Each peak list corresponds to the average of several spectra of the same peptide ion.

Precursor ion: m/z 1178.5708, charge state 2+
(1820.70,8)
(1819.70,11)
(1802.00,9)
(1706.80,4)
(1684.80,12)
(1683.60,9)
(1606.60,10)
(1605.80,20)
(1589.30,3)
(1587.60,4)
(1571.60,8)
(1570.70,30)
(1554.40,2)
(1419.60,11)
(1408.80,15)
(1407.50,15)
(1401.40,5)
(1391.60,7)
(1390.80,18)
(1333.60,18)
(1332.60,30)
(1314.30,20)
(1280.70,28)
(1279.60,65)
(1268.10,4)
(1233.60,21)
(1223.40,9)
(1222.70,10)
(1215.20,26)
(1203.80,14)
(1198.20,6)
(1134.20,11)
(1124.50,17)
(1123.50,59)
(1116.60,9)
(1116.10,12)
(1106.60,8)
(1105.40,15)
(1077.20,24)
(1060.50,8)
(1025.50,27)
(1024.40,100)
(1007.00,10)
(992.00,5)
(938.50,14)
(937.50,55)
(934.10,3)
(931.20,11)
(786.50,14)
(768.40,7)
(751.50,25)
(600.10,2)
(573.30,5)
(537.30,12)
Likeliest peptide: EWLDELYQGVVSGETLNEFK (99%)
Calculated monoisotopic mass: 2355.1271 Da
Intensity explained: 75%
Bond coverage: 11 of 19
From protein: Uncharacterized J domain-containing protein SPAC1071.09c (SPAC1071.09c, Q9UTQ5)
Residues: 87-106
Taxon: Schizosaccharomyces pombe
Order not shown by the fragments: E1-E5, G13-E14, N17-K20
Ions assigned:
ion	m/z
y4	537.30
y6	751.50
b6-H2O	768.40
b6	786.50
b7-H2O	931.20
y8	937.50
y8+i	938.50
y9	1024.40
y9+i	1025.50
b8-NH3	1060.50
b8	1077.20
b9-H2O	1116.60
y10	1123.50
y10+i	1124.50
y11	1222.70
b10	1233.60
y12	1279.60
y12+i	1280.70
b11	1332.60
b11+i	1333.60
b12-H2O	1401.40
y13	1407.50
b12	1419.60
y14	1570.70
y14+i	1571.60
b14-H2O	1587.60
b14	1605.80
y15	1683.60
b15	1706.80
b16	1819.70
b16+i	1820.70

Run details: Taxon: Schizosaccharomyces pombe. Fragmentation was carried out by CID. The fragment scans are low resolution (about ±0.5 m/z).